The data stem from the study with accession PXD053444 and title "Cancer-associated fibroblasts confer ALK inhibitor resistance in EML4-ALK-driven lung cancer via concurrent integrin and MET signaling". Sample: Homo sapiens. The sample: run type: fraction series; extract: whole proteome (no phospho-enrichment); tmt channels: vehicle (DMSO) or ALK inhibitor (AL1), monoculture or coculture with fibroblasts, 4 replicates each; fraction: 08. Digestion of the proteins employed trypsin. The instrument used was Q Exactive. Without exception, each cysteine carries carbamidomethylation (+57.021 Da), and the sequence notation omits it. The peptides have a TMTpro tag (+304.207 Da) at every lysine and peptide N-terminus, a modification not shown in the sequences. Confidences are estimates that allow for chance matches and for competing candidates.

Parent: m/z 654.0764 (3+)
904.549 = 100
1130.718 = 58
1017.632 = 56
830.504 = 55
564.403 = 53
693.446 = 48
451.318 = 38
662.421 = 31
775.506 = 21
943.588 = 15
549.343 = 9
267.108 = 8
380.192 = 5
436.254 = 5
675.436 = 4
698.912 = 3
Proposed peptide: MLLLEILHEIK
ID confidence: near certain
Modified residues: only the fixed ones; Monoisotopic mass: 1959.2088 Da; Share of listed intensity explained: 100%; From protein: ERO1-like protein alpha (ERO1A, Q96HE7); Protein's organism: Homo sapiens; Neutral mass: 1959.207 Da
Peak assignments:
* 267.11 = int HE
* 380.19 = int LHE
* 436.25 = b1
* 451.32 = y1
* 549.34 = b2
* 564.40 = y2
* 662.42 = b3
* 675.44 = y3-H2O
* 693.45 = y3
* 698.91 = b9 2+
* 775.51 = b4
* 830.50 = y4
* 904.55 = b5
* 943.59 = y5
* 1017.63 = b6
* 1130.72 = b7